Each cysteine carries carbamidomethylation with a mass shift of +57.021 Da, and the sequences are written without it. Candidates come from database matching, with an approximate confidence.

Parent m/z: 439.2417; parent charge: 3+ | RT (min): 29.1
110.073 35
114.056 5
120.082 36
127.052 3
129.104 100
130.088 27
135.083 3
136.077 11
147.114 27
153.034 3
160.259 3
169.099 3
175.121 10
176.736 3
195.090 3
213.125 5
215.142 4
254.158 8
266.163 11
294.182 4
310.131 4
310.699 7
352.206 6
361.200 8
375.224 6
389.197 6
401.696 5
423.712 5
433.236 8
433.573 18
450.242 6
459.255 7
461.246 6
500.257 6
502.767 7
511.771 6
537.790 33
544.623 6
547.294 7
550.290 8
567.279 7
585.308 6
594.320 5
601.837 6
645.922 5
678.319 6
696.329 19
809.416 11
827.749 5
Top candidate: KIQHLEQEYK [strong, 90%]
Elemental formula: C59H94N16O18
Theoretical neutral mass: 1314.6932 Da
Precursor mass error: +7.6 ppm
Explained intensity: 56%
Bonds covered: 5 of 9
Source protein: Synaptonemal complex protein 1 (SYCP1, Q15431)
Stretches of unproven order: I2-H4, Q7-Y9
Fragment matches: immonium H at 110.073, y1-H2O at 129.104, y1-NH3 at 130.088, immonium Y at 136.077, y1 at 147.114, b4²⁺ at 254.158, b5²⁺ at 310.699, b6²⁺ at 375.224, prec-H2O³⁺ at 433.236, prec-NH3³⁺ at 433.573, y4 at 567.279, b9²⁺ at 585.308, y9²⁺ at 594.320, y5-H2O at 678.319, y5 at 696.329, y6 at 809.416

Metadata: In terms of species, the sample is from Homo sapiens. Frag. method: HCD.